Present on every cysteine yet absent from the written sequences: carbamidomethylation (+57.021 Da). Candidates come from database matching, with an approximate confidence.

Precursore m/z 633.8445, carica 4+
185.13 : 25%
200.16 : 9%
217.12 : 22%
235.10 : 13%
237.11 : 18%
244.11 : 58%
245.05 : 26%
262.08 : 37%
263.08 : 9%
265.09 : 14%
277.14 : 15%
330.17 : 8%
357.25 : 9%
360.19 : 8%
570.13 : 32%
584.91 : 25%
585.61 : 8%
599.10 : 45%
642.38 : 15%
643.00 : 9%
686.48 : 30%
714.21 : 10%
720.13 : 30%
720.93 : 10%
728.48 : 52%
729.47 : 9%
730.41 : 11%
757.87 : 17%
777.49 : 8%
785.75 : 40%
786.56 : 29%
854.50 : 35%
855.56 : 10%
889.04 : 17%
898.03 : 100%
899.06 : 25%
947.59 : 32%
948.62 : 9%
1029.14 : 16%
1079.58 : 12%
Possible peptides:
1) FNLTYVSHDGDDK(+8)K(+8)R(+10)PVIVHR(+10), 99%
Modified residues: a heavy SILAC label on K13, a heavy SILAC label on K14, a heavy SILAC label on R15 and a heavy SILAC label on R21 | Monoisotopic mass: 2531.3483 Da | Precursor error: +0.2 ppm | Backbone bonds with an ion: 12 of 20 | Protein match: Threonine--tRNA ligase 1, cytoplasmic (TARS1, P26639) | Position in protein: 571-591 | Neutral mass: 2531.349 Da | Order not fixed by the main ion series: F1-N2, G10-D11, K13-R15, P16-H20
Peak annotations:
185.13	y1
730.41	y6
584.91	y9++
642.38	y10++
728.48	y12++
785.75	y13++
854.50	y14++
570.13	y14+++
898.03	y15++
599.10	y15+++
947.59	y16++
1029.14	y17++
686.48	y17+++
1079.58	y18++
757.87	y19+++
262.08	b2
889.04	y15-H2O++
244.11	b2-H2O
357.25	b3-H2O

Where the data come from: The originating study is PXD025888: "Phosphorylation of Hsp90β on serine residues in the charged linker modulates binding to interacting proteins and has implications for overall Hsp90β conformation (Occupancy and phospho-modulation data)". The sample was prepared from Homo sapiens. For these measurements the instrument was Orbitrap Fusion. The fragment scans are low resolution (about ±0.5 m/z).